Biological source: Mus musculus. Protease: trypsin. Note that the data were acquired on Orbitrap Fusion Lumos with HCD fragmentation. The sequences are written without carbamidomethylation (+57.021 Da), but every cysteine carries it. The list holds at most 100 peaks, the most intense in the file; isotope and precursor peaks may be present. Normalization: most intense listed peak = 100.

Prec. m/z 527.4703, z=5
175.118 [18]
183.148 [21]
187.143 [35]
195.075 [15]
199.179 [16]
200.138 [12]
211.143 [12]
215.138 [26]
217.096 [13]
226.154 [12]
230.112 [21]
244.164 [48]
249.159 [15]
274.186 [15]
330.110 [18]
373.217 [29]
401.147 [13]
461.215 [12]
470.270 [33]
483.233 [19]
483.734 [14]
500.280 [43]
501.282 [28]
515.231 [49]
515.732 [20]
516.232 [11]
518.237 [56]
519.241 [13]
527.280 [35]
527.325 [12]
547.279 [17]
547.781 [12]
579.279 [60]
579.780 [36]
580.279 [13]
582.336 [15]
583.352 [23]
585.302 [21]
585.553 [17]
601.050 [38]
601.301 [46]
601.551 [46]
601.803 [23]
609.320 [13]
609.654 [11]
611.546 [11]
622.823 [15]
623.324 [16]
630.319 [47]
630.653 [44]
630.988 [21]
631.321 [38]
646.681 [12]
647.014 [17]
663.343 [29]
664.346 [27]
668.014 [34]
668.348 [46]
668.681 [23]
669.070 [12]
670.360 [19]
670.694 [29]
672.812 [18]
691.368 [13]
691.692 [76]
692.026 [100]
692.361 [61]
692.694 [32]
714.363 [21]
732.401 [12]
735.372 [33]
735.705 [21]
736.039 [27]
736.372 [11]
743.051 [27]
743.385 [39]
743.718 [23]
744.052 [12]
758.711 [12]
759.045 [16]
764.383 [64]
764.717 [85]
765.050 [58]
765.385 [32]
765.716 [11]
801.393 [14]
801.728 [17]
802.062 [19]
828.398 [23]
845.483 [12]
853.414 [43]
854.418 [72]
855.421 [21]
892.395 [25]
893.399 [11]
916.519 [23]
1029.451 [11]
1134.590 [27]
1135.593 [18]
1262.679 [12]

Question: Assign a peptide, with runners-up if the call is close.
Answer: LTQSMAIIRYIADKHNM(+15.99)LGGCPK (prob. 99%)

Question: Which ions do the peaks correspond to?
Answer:
187.143	a2
215.138	b2
226.154	y2-H2O
244.164	y2
461.215	y4
483.233	y9-CH4SO^2
483.734	y9-CH4SO^2 isotope
515.231	y9^2
515.732	y9^2 isotope
516.232	y9^2 2nd isotope
518.237	y5
519.241	y5 isotope
547.279	y10-CH4SO^2
547.781	y10-CH4SO^2 isotope
579.279	y10^2
579.780	y10^2 isotope
580.279	y10^2 2nd isotope
630.319	y16^3
630.653	y16^3 isotope
630.988	y16^3 2nd isotope
631.321	y16^3 3rd isotope
668.014	y17^3
668.348	y17^3 isotope
668.681	y17^3 2nd isotope
691.692	y18^3
692.026	y18^3 isotope
692.361	y18^3 2nd isotope
692.694	y18^3 3rd isotope
735.372	y19^3
735.705	y19^3 isotope
736.039	y19^3 2nd isotope
736.372	y19^3 3rd isotope
764.383	y20^3
764.717	y20^3 isotope
765.050	y20^3 2nd isotope
765.385	y20^3 3rd isotope
828.398	y8-CH4SO
892.395	y8
893.399	y8 isotope
1029.451	y9

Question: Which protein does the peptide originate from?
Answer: Glutathione S-transferase class-mu 26 kDa isozyme (P08515, Schistosoma japonicum), residues 65 to 87.

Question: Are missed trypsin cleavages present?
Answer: 2 in total, after R9 and K14.

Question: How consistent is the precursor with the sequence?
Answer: Computed m/z 527.4730, giving -5.2 ppm error.

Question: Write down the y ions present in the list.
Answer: y2, y4, y5, y8, y9, y10, y16, y17, y18, y19 and y20.